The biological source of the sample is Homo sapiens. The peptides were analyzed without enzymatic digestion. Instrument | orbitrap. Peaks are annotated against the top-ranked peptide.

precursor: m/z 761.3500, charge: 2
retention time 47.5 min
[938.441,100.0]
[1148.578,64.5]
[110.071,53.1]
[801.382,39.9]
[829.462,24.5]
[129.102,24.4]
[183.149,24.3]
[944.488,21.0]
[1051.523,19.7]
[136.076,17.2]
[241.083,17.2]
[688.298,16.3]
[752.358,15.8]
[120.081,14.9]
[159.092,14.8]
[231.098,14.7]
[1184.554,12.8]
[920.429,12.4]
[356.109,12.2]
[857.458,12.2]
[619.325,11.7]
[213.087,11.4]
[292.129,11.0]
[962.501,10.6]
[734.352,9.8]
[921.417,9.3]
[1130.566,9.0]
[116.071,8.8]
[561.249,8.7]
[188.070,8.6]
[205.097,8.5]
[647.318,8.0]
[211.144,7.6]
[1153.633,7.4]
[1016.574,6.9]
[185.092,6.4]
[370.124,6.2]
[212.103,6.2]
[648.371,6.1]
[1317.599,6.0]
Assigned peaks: 205.10 y1 +W; 292.13 y2 +S; 688.30 y5 +RCH; 801.38 y6 +L; 938.44 y7 +H; 1051.52 y8 +I; 1148.58 y9 +P; 1317.60 b11; 920.43 y7-H2O; 921.42 y7-NH3; 1130.57 y9-H2O; 241.08 b2-H2O; 356.11 b3-H2O; 231.10 a2; 183.15 int(PI-CO); 185.09 int(DP-CO); 211.14 int(PI); 213.09 int(DP); 110.07 imm. H; 159.09 imm. W
Proposed peptide: EEDPIHLRCHSW (near certain)
Elemental formula: C66H96N20O20S; Error: +1.6 ppm; Order not shown by the fragments: E1-D3, R8-H10